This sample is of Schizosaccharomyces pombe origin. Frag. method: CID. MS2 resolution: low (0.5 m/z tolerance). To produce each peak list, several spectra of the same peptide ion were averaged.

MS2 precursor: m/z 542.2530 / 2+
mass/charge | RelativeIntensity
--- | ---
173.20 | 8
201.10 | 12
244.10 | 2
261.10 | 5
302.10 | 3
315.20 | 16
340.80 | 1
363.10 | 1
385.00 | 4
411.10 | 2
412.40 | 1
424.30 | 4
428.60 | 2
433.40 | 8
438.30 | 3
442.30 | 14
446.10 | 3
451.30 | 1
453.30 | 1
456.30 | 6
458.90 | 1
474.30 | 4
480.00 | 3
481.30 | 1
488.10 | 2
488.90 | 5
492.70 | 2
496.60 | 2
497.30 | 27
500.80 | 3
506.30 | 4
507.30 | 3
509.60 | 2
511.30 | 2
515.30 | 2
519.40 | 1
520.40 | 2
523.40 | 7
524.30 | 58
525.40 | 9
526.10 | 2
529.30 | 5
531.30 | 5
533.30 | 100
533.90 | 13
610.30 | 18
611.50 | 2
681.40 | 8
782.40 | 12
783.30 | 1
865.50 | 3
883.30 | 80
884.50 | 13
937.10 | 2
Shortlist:
  TVTTASC(+57.02)SEK (prob. 99%)
Mods: carbamidomethylation on C7
Molecular formula: C42H74N12O19S
Monoisotopic mass: 1082.4914 Da
Cleavages seen: 5 of 9
Order not shown by the fragments: T1-V2, C7-K10
Fragment annotation: y4 = 523.40, y5 = 610.30, y6 = 681.40, y7 = 782.40, y8 = 883.30, y8++ = 442.30, b2 = 201.10, b3 = 302.10, b5 = 474.30, y4-NH3 = 506.30, y8-H2O = 865.50, y8-H2O++ = 433.40, b5-H2O = 456.30, a2 = 173.20, parent-H2O++ = 533.30, y7 isotope = 783.30